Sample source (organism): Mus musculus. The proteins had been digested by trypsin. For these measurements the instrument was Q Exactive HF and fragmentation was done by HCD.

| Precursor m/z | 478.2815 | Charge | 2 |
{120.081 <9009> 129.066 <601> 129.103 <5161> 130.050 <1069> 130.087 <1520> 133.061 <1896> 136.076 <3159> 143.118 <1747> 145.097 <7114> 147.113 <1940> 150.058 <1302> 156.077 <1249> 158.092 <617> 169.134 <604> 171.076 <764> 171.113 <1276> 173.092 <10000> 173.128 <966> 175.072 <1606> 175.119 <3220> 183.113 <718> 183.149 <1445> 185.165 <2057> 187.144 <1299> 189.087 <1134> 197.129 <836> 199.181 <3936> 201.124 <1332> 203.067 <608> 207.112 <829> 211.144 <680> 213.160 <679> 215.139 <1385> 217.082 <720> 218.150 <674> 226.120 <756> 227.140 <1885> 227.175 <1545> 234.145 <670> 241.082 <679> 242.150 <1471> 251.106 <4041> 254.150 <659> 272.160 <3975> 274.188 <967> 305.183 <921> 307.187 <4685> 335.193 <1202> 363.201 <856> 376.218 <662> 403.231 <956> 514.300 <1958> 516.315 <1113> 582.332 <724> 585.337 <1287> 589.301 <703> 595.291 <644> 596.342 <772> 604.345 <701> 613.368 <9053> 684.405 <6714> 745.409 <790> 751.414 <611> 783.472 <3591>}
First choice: TAVAPIERV
Chance of being right: 0.99
Close rivals: none
Modified residues: none | Elemental formula: C42H74N12O13 | Precursor error: -1.4 ppm | Share of listed intensity explained: 40% | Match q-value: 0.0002 | Neutral mass: 954.548 Da | Residues the ladder does not order: T1-A2, R8-V9
Ions assigned:
mz,ion
145.097,a2
173.092,b2
242.150,int. AVA
254.150,b3-18
272.160,b3
274.188,y2
307.187,y5^2+
403.231,y3
516.315,y4
596.342,y5-17
613.368,y5
684.405,y6
783.472,y7